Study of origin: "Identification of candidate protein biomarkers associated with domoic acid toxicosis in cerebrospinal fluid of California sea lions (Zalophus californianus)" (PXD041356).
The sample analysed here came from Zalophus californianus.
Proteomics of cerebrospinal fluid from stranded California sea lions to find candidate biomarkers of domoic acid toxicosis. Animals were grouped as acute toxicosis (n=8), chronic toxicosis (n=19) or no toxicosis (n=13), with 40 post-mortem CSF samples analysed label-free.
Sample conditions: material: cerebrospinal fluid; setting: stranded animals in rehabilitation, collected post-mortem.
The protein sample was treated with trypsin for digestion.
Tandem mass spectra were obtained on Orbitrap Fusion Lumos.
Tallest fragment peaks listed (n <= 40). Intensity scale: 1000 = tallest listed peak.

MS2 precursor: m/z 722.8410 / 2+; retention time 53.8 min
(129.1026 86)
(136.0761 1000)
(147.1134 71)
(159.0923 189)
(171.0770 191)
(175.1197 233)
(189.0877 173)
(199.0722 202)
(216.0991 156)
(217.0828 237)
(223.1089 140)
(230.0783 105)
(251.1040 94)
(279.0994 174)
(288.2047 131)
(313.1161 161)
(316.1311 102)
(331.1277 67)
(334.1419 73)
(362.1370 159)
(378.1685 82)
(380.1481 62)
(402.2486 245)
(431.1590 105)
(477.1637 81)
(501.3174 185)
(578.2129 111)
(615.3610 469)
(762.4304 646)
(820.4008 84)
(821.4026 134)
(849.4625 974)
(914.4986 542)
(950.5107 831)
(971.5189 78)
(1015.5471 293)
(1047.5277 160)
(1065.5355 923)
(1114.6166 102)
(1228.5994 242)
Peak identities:
175.1197 y1
288.2047 y2
402.2486 y3
501.3174 y4
615.3610 y5
762.4304 y6
849.4625 y7
950.5107 y8
1065.5355 y9
1228.5994 y10
217.0828 b2
380.1481 b3
1047.5277 y9-H2O
199.0722 b2-H2O
362.1370 b3-H2O
477.1637 b4-H2O
578.2129 b5-H2O
189.0877 a2
223.1089 int(SY-CO)
251.1040 int(SY)
279.0994 int(YD)
136.0761 immonium Y
Suggested sequence: ESYDTSFNVNLR
Conf.: 99%
Calculated mass: 1443.6630 Da
Bond coverage: 10 of 11
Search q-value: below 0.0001
From protein: L-xylulose reductase (DCXR, A0A6J2FQ35)
Position in protein: 98-109
Protein's organism: Zalophus californianus
Precursor neutral mass: 1443.667 Da